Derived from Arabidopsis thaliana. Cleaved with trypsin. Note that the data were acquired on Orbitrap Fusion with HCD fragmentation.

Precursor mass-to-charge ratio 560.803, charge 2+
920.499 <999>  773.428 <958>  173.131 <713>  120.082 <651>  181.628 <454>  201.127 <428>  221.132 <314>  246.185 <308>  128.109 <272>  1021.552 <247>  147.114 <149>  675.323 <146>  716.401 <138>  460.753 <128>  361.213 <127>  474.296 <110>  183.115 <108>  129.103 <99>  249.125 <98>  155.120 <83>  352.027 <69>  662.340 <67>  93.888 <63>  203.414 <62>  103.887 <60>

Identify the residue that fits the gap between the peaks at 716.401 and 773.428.
The step is 57.027; glycine (G) has residue mass 57.021 and matches it.

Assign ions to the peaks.
y1+ +K at 147.114 | y2+ +V at 246.185 | y3+ +D at 361.213 | y4+ +L at 474.296 | y6+ +NQ at 716.401 | y7+ +G at 773.428 | y8+ +F at 920.499 | y8++ at 460.753 | y9+ +T at 1021.552 | b2+ +VT at 201.127 | y1-H2O+ at 129.103 | b2-H2O+ at 183.115 | a2+ at 173.131 | int TF-CO at 221.132 | int TF at 249.125 | F immonium at 120.082

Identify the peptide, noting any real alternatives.
VTFGNQLDVK
Confidence: firm, 99%

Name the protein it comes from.
Probable voltage-gated potassium channel subunit beta (KAB1, O23016), residues 22 to 31.

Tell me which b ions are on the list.
b2.